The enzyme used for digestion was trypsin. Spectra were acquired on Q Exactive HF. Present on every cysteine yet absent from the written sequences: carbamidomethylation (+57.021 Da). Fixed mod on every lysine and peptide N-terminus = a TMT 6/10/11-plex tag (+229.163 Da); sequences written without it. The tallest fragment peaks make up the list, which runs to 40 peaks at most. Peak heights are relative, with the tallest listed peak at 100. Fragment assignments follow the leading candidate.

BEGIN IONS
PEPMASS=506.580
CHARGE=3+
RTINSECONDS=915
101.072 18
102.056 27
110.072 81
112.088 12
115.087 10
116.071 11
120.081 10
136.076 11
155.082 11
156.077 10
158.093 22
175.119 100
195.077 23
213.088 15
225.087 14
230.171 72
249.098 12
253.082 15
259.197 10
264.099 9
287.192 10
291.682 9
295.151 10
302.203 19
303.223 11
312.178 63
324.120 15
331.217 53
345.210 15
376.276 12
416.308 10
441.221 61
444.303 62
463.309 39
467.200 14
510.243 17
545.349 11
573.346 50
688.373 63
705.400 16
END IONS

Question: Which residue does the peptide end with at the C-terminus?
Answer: Arginine, symbol R.

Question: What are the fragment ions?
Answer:
- 175.12: y1
- 312.18: y2
- 441.22: y3
- 331.22: b1
- 444.30: b2
- 573.35: b3
- 688.37: b4
- 158.09: y1-NH3
- 295.15: y2-NH3
- 303.22: a1
- 416.31: a2
- 545.35: a3
- 101.07: immonium Q
- 102.06: immonium E
- 110.07: immonium H
- 112.09: immonium R-NH3
- 230.17: whole tag

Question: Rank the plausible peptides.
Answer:
#1 TLEDQM[+15.9949]NEHR	very strong, 99%

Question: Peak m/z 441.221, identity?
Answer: Assignment for m/z 441.221: y3, i.e. the last 3 residues (EHR), charge 1+.

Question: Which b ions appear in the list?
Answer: b1, b2, b3 and b4.

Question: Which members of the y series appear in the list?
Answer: y1, y2 and y3.